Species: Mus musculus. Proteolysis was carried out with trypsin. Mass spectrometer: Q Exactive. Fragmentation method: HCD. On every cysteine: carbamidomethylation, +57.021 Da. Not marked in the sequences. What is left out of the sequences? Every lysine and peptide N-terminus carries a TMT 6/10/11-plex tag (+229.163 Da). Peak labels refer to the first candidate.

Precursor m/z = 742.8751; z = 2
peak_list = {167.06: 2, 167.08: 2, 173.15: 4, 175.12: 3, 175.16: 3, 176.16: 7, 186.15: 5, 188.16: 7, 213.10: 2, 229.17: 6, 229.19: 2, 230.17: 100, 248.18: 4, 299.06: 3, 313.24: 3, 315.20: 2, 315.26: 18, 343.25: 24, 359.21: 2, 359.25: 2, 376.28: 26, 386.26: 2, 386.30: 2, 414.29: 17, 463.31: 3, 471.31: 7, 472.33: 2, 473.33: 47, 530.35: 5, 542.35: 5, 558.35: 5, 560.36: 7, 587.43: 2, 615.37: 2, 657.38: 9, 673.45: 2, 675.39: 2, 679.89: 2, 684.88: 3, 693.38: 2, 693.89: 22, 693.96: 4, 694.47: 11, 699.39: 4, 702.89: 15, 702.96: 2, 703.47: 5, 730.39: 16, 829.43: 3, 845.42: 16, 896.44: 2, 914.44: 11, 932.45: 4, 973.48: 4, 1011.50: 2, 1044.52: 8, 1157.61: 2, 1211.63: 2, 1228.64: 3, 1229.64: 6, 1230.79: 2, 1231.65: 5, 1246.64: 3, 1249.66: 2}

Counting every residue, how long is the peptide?
Residues: 10.

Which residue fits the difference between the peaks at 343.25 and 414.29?
Observed difference: 71.04. Matching residue: alanine (A). Residue mass: 71.04.

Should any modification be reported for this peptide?
Yes, modified as follows: phosphorylation on S8.

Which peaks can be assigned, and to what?
| m/z | ion |
|---|---|
| 376.28 | y1 |
| 473.33 | y2 |
| 343.25 | b1 |
| 414.29 | b2 |
| 471.31 | b3 |
| 558.35 | b4 |
| 615.37 | b5 |
| 730.39 | b6 |
| 845.42 | b7 |
| 359.25 | y1-NH3 |
| 542.35 | y3-H3PO4 |
| 657.38 | y4-H3PO4 |
| 829.43 | y6-H3PO4 |
| 973.48 | y8-H3PO4 |
| 1044.52 | y9-H3PO4 |
| 914.44 | b8-H3PO4 |
| 1011.50 | b9-H3PO4 |
| 315.26 | a1 |
| 386.30 | a2 |
| 530.35 | a4 |
| 693.89 | parent-H3PO4 2+ |
| 230.17 | tag ion |

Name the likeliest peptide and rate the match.
1) LAGSGDDS[Phospho]PK 99%